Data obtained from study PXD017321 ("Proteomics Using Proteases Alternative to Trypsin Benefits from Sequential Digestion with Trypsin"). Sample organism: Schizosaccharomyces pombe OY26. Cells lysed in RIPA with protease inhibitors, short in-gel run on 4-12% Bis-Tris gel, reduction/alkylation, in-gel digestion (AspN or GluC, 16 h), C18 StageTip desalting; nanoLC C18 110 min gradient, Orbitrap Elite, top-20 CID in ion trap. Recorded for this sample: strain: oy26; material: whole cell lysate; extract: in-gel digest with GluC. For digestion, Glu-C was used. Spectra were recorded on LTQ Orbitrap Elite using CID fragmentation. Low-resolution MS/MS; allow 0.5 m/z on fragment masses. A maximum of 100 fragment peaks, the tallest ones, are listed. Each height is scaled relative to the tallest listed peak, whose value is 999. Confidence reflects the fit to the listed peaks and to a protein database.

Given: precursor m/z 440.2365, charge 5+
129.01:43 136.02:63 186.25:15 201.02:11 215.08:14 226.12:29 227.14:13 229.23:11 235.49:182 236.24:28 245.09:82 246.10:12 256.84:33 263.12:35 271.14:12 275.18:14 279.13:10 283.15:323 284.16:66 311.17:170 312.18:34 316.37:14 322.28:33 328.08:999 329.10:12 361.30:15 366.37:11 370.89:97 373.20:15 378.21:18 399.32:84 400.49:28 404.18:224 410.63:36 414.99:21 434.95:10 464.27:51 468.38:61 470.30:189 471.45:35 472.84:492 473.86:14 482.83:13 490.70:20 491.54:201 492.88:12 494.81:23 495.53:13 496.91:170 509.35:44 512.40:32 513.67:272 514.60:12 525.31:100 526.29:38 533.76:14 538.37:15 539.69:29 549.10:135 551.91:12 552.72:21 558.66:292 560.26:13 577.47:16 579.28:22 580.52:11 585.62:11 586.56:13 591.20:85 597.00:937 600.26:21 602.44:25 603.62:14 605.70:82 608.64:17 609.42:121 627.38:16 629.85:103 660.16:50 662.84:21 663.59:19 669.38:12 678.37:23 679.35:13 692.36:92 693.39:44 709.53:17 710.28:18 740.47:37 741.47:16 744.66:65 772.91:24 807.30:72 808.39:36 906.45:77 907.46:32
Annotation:
328.08,y9^3+
597.00,y16^3+
283.15,a2
558.66,y15^3+
404.18,y11^3+
491.54,y9^2+
470.30,y4
496.91,y13^3+
311.17,b2
549.10,y10^2+
629.85,y17^3+
525.31,b4
370.89,y7^2+
692.36,b6-H2O
245.09,y2
605.70,y11^2+
744.66,y13^2+
136.02,imm Y
526.29,b4 13C
740.47,y7
471.45,y4 13C
662.84,y12^2+
741.47,y7 13C
Top candidate: FYVDGKYDLDIKAAKPKPE (prob. 99%)
Elemental formula: C103H157N23O30; Monoisotopic mass: 2196.1467 Da; Precursor mass error: -0.3 ppm; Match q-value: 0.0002; From protein: Enolase 1-1 (eno101, P40370); Location: 252-270; Measured neutral mass: 2196.146 Da